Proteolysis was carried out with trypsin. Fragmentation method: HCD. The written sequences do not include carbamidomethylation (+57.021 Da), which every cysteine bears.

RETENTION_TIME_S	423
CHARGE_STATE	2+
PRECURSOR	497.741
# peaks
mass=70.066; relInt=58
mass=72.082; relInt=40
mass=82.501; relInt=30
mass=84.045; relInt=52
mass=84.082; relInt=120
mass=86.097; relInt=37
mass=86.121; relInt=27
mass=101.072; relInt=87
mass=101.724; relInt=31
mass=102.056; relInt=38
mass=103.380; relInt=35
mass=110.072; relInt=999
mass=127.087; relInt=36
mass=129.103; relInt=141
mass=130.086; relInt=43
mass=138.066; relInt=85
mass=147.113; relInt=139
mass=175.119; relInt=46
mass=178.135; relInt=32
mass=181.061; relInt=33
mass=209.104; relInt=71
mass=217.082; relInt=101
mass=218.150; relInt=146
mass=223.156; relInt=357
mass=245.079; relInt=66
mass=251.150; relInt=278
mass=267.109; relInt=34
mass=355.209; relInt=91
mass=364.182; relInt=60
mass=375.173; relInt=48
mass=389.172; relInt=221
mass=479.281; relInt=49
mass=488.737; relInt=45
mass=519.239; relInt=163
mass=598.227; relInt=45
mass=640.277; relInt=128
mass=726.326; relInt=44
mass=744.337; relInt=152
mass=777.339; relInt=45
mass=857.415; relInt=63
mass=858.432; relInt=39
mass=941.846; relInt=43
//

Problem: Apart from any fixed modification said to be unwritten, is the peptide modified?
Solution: No, there is none to report.

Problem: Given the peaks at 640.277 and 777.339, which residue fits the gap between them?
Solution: Delta = 137.062; match: histidine (H) (residue mass 137.059).

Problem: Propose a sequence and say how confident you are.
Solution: HLMEEHAK (99%)

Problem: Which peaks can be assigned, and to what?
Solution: y1+ = 147.11 | y2+ = 218.15 | y3+ = 355.21 | y6+ = 744.34 | y7+ = 857.42 | b2+ = 251.15 | b5+ = 640.28 | b6+ = 777.34 | b6++ = 389.17 | y1-H2O+ = 129.10 | y1-NH3+ = 130.09 | y6-H2O+ = 726.33 | b3-H2O+ = 364.18 | a2+ = 223.16 | parent-H2O++ = 488.74 | int. HA = 209.10 | int. EH = 267.11 | E-H2O immonium = 84.05 | K-NH3 immonium = 84.08 | L/I immonium = 86.10 | E immonium = 102.06 | H immonium = 110.07

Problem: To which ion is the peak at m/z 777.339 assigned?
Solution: That's b6+ at m/z 777.339, in other words the first 6 residues (HLMEEH), charge 1+.

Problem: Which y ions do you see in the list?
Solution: y1, y2, y3, y6 and y7.

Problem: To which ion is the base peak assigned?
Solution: The signal at m/z 110.072 corresponds to H immonium, namely the immonium ion of histidine.